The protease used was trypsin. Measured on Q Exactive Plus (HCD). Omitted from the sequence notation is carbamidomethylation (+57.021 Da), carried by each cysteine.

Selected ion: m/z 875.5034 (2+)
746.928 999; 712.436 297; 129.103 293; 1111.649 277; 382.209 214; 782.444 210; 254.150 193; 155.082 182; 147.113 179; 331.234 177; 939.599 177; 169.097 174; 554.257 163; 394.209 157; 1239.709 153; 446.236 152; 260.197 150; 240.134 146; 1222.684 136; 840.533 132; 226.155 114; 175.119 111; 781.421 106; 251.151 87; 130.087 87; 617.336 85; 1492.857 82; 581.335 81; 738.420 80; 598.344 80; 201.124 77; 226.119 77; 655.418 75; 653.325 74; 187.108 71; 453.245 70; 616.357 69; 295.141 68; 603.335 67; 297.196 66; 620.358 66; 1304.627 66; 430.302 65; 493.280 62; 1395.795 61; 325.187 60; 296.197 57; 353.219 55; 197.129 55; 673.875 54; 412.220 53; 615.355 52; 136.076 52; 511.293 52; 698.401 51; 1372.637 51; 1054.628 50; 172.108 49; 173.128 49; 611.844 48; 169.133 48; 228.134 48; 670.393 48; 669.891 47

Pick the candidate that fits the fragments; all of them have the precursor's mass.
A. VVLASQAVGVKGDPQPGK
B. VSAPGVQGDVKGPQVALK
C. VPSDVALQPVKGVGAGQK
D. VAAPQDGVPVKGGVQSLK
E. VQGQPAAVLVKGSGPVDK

B fits best.

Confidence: 90%
Annotation: 129.103 (y1-H2O) | 130.087 (y1-NH3) | 147.113 (y1) | 155.082 (internal PG) | 169.097 (b2-H2O) | 187.108 (b2) | 226.119 (internal PQ) | 228.134 (internal VQ) | 240.134 (b3-H2O) | 254.150 (internal PGV) | 260.197 (y2) | 325.187 (internal PQV) | 331.234 (y3) | 382.209 (internal PGVQ) | 394.209 (b5-H2O) | 412.220 (b5) | 430.302 (y4) | 493.280 (b6-H2O) | 511.293 (b6) | 554.257 (internal PGVQGD) | 611.844 (y12-NH3++) | 620.358 (y12++) | 655.418 (y6) | 669.891 (y13++) | 670.393 (y13++ iso1) | 698.401 (y14++) | 712.436 (y7) | 738.420 (y15-NH3++) | 746.928 (y15++) | 782.444 (y16++) | 840.533 (y8) | 939.599 (y9) | 1054.628 (y10) | 1111.649 (y11) | 1222.684 (y12-NH3) | 1239.709 (y12) | 1395.795 (y14) | 1492.857 (y15)